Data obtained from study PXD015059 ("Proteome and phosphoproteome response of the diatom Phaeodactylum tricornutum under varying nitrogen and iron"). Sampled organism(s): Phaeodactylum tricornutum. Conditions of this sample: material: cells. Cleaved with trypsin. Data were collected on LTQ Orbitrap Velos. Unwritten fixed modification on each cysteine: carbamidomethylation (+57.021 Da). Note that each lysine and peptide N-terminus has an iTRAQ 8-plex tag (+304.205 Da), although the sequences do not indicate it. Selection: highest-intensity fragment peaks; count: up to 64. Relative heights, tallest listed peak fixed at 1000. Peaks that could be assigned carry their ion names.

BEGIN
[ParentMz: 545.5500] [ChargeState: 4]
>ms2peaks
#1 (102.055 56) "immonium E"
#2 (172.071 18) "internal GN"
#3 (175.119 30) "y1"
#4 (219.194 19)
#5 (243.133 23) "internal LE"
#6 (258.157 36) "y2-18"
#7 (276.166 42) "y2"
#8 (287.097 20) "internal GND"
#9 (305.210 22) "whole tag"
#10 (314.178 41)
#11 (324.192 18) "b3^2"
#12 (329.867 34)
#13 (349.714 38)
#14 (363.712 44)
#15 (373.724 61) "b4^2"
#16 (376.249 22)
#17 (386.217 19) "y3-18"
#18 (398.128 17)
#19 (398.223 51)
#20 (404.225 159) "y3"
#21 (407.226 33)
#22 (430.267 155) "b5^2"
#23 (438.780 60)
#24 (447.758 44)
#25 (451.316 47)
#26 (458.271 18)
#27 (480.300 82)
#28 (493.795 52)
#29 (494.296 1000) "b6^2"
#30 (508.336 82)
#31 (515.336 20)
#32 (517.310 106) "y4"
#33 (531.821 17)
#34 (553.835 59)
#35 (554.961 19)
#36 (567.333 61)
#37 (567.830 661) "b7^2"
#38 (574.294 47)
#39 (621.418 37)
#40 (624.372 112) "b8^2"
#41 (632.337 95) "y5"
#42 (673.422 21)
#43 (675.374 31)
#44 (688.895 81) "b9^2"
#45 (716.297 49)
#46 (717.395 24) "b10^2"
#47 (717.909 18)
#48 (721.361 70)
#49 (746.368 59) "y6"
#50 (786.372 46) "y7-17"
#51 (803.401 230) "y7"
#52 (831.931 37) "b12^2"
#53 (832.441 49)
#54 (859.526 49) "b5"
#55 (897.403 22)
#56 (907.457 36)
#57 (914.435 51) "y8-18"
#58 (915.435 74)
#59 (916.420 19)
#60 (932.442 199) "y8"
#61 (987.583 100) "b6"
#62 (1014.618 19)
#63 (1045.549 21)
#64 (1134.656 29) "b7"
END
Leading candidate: RGEVLQFLEGNDIQTR, 0.99
PTMs: only the fixed ones
Precursor error: +0.4 ppm
Bonds covered: 13 of 15
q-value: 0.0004
From protein: NarL family transcriptional regulator (PTTT1_LOCUS8540, A0A8J9X1D6)
Organism: Phaeodactylum tricornutum
Neutral mass: 2178.171 Da
Residues the ladder does not order: R1-E3